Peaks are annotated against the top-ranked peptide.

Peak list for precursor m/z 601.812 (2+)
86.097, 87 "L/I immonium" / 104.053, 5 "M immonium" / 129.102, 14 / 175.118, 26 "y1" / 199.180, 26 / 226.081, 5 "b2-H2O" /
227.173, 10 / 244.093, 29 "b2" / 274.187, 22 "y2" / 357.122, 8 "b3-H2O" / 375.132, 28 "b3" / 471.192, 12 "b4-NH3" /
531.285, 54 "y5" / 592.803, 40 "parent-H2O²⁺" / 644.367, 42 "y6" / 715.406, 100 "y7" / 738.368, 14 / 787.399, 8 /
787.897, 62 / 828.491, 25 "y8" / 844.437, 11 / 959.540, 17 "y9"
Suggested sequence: QDMIALGAEVR, 99%
Monoisotopic mass: 1201.6125 Da; Intensity explained: 77%; Bond coverage: 7 of 10; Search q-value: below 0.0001; Measured neutral mass: 1201.609 Da; Stretches of unproven order: Q1-D2, G7-E9

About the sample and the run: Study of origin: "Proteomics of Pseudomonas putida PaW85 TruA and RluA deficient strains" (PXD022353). The origin of the sample is Pseudomonas putida KT2440. Recorded for this sample: strain: PaW85 (KT2440 isogenic); material: whole cells; genotype: rluA deletion; medium: M9 glucose + casamino acids; time: mid-log phase. Cleaved with trypsin. The instrument used was LTQ Orbitrap XL.